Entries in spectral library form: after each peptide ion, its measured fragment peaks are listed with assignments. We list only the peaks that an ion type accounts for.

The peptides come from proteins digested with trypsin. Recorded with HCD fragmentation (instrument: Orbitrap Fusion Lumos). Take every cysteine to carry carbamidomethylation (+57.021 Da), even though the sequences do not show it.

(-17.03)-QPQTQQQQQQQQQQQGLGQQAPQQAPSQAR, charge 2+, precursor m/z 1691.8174
246.16 [59] = y2
558.30 [666] = y5
629.34 [255] = y6
757.40 [111] = y7
822.37 [84] = b7
950.43 [82] = b8
982.51 [999] = y9
1053.54 [311] = y10
1078.49 [89] = b9
1181.60 [129] = y11
1182.60 [146] = y11 iso1
1206.55 [89] = b10
1207.56 [121] = b10 iso1
1309.66 [54] = y12
1310.66 [67] = y12 iso1
1334.61 [84] = b11
1335.61 [136] = b11 iso1
1366.68 [294] = y13
1367.68 [331] = y13 iso1
1462.66 [93] = b12
1463.67 [119] = b12 iso1
1536.79 [195] = y15
1537.79 [276] = y15 iso1
1590.73 [82] = b13
1591.73 [138] = b13 iso1
1664.85 [61] = y16
1718.78 [62] = b14
1719.78 [116] = b14 iso1
1792.90 [83] = y17
1793.91 [128] = y17 iso1
1846.85 [71] = b15
2016.94 [69] = b17
2017.95 [150] = b17 iso1
2401.13 [70] = b21
2402.13 [197] = b21 iso1
Estimated confidence: secure, 99%